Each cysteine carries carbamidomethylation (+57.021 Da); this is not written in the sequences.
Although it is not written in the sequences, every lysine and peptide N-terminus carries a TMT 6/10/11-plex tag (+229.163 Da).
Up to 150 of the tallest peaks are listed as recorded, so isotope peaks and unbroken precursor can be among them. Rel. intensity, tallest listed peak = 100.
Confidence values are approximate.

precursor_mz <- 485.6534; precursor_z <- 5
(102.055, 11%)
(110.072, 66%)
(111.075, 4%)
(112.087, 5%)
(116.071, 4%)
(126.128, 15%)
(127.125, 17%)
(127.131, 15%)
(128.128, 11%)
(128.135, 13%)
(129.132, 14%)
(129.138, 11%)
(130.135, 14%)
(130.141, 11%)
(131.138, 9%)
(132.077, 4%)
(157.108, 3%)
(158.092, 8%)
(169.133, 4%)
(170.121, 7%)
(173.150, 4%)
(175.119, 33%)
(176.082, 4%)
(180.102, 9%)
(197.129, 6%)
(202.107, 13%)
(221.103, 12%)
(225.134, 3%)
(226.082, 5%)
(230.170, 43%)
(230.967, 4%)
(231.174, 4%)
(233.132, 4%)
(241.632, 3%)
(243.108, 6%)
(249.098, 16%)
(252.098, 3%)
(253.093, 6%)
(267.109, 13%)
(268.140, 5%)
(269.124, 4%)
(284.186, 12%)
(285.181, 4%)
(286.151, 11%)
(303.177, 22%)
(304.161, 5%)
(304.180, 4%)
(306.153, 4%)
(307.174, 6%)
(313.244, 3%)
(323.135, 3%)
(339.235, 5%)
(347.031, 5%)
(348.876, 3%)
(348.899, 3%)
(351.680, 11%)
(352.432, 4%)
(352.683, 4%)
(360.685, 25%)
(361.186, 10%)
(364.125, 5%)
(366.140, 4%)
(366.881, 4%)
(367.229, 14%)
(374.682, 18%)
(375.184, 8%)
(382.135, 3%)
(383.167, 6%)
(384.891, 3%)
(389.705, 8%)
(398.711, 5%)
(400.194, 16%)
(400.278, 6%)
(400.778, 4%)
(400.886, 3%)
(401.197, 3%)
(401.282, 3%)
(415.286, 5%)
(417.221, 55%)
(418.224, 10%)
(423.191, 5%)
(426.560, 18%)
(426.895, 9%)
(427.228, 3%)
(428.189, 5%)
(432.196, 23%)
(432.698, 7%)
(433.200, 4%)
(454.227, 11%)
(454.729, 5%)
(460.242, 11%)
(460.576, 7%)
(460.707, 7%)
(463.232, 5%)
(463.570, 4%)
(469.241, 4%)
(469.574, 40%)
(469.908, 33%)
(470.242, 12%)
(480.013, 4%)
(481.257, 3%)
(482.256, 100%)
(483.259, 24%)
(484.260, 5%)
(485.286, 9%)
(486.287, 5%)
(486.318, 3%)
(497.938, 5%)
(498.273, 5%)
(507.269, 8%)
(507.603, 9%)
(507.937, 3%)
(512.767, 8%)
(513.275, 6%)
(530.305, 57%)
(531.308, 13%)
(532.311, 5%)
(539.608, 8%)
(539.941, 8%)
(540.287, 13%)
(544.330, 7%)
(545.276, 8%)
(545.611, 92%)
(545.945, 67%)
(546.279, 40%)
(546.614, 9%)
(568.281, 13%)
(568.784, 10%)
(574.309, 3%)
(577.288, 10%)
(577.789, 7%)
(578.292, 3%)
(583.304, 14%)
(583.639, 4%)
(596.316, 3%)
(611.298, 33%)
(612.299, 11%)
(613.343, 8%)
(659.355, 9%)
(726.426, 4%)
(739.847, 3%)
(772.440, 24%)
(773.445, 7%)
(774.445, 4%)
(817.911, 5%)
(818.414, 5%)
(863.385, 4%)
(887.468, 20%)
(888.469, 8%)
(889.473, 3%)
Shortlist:
  HDEHN(+0.98)GKELDLM(+15.99)INQR (confidence 99%)
Modified residues: deamidation on N5 and oxidation on M12; Theoretical neutral mass: 2423.2269 Da; Error: +1.5 ppm; Backbone bonds with an ion: 15 of 15; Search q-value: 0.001; From protein: Protein phosphatase 1 regulatory subunit 3A (Ppp1r3a, Q99MR9); Measured neutral mass: 2423.231 Da
Ions assigned: {"175.119": "y1 +R", "303.177": "y2 +Q", "417.221": "y3 +N", "530.305": "y4 +I", "367.229": "b1 +H", "482.256": "b2 +D", "241.632": "b2 2+", "611.298": "b3 +E", "306.153": "b3 2+", "374.682": "b4 2+ +H", "863.385": "b5 +N(+0.98)", "432.196": "b5 2+", "460.707": "b6 2+ +G", "426.560": "b7 3+ +K", "469.574": "b8 3+ +E", "507.269": "b9 3+ +L", "817.911": "b10 2+ +D", "545.611": "b10 3+", "583.304": "b11 3+ +L", "157.108": "y1-H2O", "158.092": "y1-NH3", "286.151": "y2-NH3", "400.194": "y3-NH3", "613.343": "y5-CH4SO", "726.426": "y6-CH4SO", "423.191": "b5-H2O 2+", "339.235": "a1", "243.108": "int. NQ", "249.098": "int. EH-H2O", "253.093": "int. HN(+0.98)", "267.109": "int. EH", "364.125": "int. DEH-H2O", "382.135": "int. DEH", "415.286": "int. GK", "544.330": "int. GKE", "659.355": "int. N(+0.98)GKE", "102.055": "immonium E", "110.072": "immonium H", "112.087": "immonium R-NH3", "230.170": "intact tag", "126.128": "reporter", "127.125": "reporter", "127.131": "reporter", "128.128": "reporter", "128.135": "reporter", "129.132": "reporter", "129.138": "reporter", "130.135": "reporter", "130.141": "reporter", "131.138": "reporter", "111.075": "immonium H iso1", "231.174": "intact tag iso1", "304.180": "y2 iso1", "375.184": "b4 2+ iso1", "418.224": "y3 iso1", "426.895": "b7 3+ iso1", "427.228": "b7 3+ iso2", "432.698": "b5 2+ iso1", "433.200": "b5 2+ iso2", "469.908": "b8 3+ iso1", "470.242": "b8 3+ iso2", "483.259": "b2 iso1", "484.260": "b2 iso2", "507.603": "b9 3+ iso1", "507.937": "b9 3+ iso2", "531.308": "y4 iso1", "532.311": "y4 iso2", "545.945": "b10 3+ iso1", "546.279": "b10 3+ iso2", "546.614": "b10 3+ iso3", "583.639": "b11 3+ iso1", "612.299": "b3 iso1", "818.414": "b10 2+ iso1"}

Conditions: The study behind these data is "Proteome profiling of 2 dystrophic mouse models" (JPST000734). Origin (species): Mus musculus. The enzyme used for digestion was trypsin. Fragmentation: HCD; instrument: Q Exactive.